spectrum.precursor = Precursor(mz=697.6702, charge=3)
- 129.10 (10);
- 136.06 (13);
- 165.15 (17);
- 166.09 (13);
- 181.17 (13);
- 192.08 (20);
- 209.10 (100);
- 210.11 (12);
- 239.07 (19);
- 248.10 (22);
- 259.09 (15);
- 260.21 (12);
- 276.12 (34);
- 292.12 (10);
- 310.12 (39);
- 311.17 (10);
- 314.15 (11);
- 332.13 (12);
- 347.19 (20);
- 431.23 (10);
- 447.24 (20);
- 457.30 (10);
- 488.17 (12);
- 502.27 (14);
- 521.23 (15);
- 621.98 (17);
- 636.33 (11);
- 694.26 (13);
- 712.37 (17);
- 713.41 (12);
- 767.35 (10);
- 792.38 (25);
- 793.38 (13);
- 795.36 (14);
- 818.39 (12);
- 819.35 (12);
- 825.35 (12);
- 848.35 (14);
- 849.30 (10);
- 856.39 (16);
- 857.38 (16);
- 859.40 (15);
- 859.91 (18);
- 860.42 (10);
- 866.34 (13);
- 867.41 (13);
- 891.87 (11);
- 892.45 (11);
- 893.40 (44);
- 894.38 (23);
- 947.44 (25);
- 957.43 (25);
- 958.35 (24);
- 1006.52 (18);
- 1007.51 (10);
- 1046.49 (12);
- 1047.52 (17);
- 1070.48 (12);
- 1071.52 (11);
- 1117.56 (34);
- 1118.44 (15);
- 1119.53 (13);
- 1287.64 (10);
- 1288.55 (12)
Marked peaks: 521.23 (y4); 636.33 (y5); 856.39 (y7); 957.43 (y8); 1070.48 (y9); 891.87 (y16²⁺); 209.10 (b2); 310.12 (b3); 129.10 (y1-H2O); 292.12 (b3-H2O); 502.27 (b10-H2O²⁺); 181.17 (a2); 136.06 (immonium Y)
Call: AHTPSFVGSHITGYDNM(ox)LK, 99%
Precursor error: -0.2 ppm
Intensity explained: 26%
Cleavages seen: 7 of 18
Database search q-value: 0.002
Protein's organism: Trichodesmium erythraeum
Precursor neutral mass: 2089.989 Da
Order not fixed by the main ion series: A1-H2, P4-H10, G13-Y14, N16-K19

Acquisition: Origin (species): Trichodesmium erythraeum IMS101. Protein cleavage by trypsin. Acquisition instrument: Orbitrap Fusion. The fragment scans are low resolution (about ±0.5 m/z).